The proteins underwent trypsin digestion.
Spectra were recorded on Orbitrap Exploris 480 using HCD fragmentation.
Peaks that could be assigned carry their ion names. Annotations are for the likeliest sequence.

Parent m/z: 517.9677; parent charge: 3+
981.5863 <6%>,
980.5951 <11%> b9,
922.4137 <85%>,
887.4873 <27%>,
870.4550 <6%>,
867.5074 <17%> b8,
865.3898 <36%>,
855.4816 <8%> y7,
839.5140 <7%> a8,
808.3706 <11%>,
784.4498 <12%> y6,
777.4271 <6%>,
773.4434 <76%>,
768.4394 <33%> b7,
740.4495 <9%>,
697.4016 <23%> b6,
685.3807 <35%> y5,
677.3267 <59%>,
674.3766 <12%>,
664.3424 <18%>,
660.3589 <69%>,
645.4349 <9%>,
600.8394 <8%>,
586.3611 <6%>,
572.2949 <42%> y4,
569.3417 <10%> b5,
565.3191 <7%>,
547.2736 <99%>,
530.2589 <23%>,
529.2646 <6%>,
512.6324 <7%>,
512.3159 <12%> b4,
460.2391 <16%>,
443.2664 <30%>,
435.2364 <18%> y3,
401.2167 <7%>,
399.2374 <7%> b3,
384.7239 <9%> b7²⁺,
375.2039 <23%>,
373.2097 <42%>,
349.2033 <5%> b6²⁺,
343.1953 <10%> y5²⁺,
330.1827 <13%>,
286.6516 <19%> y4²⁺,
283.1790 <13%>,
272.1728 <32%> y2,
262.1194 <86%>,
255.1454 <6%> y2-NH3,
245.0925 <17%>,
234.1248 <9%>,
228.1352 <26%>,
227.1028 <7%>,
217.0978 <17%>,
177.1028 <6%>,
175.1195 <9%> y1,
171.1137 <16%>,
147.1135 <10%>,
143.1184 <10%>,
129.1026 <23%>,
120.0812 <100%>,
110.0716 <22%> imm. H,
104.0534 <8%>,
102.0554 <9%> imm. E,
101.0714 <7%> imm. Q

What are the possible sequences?
RLEIGQAVLHYPR - 99%
Another precursor seems to contribute: FNLISSPEK/2 at m/z 517.78, with y1 147.1135, b2 262.1194, y3 373.2097, b3 375.2039, y4 460.2391, y5 547.2736, y6 660.3589, y7 773.4434, y8 887.4873